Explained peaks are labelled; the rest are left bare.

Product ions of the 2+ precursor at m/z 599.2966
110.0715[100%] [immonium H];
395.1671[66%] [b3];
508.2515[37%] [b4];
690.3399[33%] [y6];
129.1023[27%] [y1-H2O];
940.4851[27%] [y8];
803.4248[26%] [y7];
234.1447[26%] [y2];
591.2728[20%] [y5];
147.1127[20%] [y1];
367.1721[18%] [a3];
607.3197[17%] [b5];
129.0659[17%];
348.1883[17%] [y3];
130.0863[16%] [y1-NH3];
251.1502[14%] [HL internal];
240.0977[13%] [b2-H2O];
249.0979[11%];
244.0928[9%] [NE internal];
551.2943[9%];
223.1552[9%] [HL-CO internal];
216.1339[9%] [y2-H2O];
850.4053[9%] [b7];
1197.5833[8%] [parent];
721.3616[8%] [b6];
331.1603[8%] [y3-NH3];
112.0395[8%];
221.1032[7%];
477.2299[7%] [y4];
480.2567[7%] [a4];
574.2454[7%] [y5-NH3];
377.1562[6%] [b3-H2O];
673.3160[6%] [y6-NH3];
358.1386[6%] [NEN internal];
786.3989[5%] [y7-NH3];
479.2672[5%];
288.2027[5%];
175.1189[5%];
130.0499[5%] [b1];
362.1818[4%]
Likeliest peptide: (ac)-SQHLVNENSK
Confidence: confident
Error: +0.1 ppm
Matched intensity: 89%
Cleavages seen: 9 of 9
Residues whose order the peaks leave open: none

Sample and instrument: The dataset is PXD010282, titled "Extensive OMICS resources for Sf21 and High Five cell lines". Species listed for the study: Spodoptera frugiperda and Trichoplusia ni. Proteins were proteolysed with trypsin. The software merged each recognised isotope cluster into one peak at charge 1.